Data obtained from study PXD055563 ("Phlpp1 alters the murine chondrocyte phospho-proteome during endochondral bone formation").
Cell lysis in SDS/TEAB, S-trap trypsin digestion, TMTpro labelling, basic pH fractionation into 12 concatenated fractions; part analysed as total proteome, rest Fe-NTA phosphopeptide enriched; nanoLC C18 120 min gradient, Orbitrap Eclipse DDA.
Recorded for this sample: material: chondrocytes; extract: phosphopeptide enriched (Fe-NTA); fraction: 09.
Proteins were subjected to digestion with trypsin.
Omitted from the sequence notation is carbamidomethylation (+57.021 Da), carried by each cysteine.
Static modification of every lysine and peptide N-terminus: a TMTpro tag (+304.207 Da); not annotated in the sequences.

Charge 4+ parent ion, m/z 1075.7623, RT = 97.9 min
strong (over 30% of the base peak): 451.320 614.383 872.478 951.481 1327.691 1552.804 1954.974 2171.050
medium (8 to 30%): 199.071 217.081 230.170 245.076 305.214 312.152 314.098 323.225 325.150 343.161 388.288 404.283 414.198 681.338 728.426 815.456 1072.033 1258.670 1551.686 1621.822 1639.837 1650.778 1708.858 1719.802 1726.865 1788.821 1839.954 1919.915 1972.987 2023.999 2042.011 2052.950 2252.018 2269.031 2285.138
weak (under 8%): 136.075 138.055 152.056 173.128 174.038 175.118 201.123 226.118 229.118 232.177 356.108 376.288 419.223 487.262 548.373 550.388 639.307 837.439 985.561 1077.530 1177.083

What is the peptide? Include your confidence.
SSSDRNPPLS(+79.97)PQSSIDSELSASELDEDSIGSNYK, probable, 95%

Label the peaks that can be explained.
y1 (451.320); b10-H3PO4 (1327.691); y5 (872.478); b16-H3PO4 (1954.974); b18-H3PO4 (2171.050); b6 (951.481); b12-H3PO4 (1552.804); y2 (614.383); whole tag (305.214); y3 (728.426); b16 (2052.950); y4 (815.456); b18 (2269.031); b13-H2O (1719.802); b14-H3PO4 (1726.865); b12 (1650.778); int. SE (217.081); b4 (681.338); int. DE (245.076); b9 (1258.670); b17-H3PO4 (2042.011); b15-H2O (1919.915); b15-H3PO4 (1839.954); b13-H3PO4 (1639.837); int. SE-H2O (199.071); b18-NH3 (2252.018); int. SI (201.123); y6 (985.561); imm. Y (136.075); int. SI-CO (173.128); b5²⁺ (419.223); int. PQ (226.118); int. ID (229.118); b5 (837.439)

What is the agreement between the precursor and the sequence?
Compared with the calculated m/z (1075.7623), the error amounts to 0.0 ppm.

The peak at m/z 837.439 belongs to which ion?
The identity of the m/z 837.439 peak is b5: the first 5 residues (SSSDR), charge 1+.

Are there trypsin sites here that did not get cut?
Total missed: 1 (after R5).

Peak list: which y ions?
y1, y2, y3, y4, y5 and y6.